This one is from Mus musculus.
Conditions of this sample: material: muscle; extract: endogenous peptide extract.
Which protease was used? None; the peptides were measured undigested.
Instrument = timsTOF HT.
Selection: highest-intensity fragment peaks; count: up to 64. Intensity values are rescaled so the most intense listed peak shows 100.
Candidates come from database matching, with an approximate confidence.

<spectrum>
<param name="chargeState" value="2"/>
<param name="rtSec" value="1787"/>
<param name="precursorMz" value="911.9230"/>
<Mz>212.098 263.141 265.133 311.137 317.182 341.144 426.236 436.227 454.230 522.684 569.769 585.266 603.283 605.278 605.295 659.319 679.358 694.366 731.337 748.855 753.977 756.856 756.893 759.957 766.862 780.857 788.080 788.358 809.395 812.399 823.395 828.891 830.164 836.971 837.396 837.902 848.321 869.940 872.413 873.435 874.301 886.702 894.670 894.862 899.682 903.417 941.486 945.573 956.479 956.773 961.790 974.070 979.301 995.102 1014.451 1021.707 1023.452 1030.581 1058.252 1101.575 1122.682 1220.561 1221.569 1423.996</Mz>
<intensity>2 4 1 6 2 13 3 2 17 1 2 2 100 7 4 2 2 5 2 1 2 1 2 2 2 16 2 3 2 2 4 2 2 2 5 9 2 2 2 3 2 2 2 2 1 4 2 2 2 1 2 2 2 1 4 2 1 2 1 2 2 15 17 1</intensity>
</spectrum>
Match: FYLNRDPEGQPGGELM (99%)
Mods: none
Chemical formula: C80H119N21O26S
Calculated monoisotopic mass: 1821.8356 Da
Mass error: -2.3 ppm
Matched intensity: 73%
Bond coverage: 9 of 15
Stretches of unproven order: F1-Y2, L3-R5, P7-E8, G12-E14
Annotated peaks: y2 at 263.141, y6 at 603.283, y7 at 731.337, y8 at 788.358, y10 at 1014.451, y14²⁺ at 756.856, b2 at 311.137, b5 at 694.366, b6 at 809.395, b10 at 1220.561, b11²⁺ at 659.319, b14²⁺ at 780.857, b15²⁺ at 837.396, y6-H2O at 585.266, b15-NH3²⁺ at 828.891, prec-NH3²⁺ at 903.417, int. PGGE at 341.144, int. PGGEL at 454.230, b15²⁺+i at 837.902, b10+i at 1221.569